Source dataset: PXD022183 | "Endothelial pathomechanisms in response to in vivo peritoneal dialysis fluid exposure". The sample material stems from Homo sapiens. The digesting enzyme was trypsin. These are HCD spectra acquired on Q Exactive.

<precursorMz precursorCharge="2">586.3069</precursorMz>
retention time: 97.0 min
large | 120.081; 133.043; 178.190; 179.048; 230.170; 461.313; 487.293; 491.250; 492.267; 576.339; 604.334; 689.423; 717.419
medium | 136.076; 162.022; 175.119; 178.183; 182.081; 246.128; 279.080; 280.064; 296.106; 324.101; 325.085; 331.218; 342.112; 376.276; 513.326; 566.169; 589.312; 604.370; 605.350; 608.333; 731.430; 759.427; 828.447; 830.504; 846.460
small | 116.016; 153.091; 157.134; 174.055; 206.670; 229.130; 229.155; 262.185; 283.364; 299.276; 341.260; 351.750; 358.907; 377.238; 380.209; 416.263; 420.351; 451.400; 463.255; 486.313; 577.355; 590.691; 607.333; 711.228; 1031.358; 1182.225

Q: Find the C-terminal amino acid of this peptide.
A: Tyrosine (Y).

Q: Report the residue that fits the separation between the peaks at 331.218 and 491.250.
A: A residue mass of 160.031, that of cysteine (C) with carbamidomethylation, matches the observed gap of 160.032.

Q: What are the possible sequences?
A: (tmt)-TC(cam)LLIC(cam)Y
Probability correct: 0.98
Next best: n/a

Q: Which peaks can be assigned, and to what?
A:
m/z 182.081: y_1
m/z 342.112: y_2
m/z 331.218: b_1
m/z 491.250: b_2
m/z 604.334: b_3
m/z 717.419: b_4
m/z 830.504: b_5
m/z 324.101: y_2-H2O
m/z 463.255: a_2
m/z 576.339: a_3
m/z 689.423: a_4
m/z 133.043: immonium C(cam)
m/z 136.076: immonium Y
m/z 230.170: whole tag

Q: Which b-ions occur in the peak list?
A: b1, b2, b3, b4 and b5.

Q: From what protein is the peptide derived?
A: Rho-related GTP-binding protein RhoG (RHOG, P84095), residues 17 to 23.